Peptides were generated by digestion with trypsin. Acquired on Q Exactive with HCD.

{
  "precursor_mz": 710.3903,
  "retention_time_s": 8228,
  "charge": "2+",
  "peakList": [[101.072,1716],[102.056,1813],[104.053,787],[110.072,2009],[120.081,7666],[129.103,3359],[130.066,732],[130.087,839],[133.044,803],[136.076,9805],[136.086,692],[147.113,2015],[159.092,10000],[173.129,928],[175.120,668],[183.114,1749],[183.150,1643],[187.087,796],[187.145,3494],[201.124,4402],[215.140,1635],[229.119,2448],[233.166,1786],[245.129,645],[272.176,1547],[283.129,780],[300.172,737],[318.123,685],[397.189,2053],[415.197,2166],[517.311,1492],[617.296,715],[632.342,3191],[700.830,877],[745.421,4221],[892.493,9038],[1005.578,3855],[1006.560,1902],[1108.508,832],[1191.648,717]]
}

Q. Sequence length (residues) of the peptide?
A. The peptide has 11 residues.

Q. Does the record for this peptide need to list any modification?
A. No reportable modification.

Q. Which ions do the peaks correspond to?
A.
175.12  y(1)
517.31  y(4)
632.34  y(5)
745.42  y(6)
892.49  y(7)
1005.58  y(8)
1191.65  y(9)
229.12  b(2)
415.20  b(3)
397.19  b(3)-H2O
102.06  a(1)
201.12  a(2)
187.15  int(LT-CO)
215.14  int(LT)
272.18  int(WL-CO)
300.17  int(WL)
101.07  imm(Q)
120.08  imm(F)
159.09  imm(W)

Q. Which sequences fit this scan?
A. EVWLFLDQLTR
Confidence: confident
Close rivals: none found

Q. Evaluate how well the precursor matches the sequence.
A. A theoretical m/z of 710.3852 puts the error at +7.2 ppm.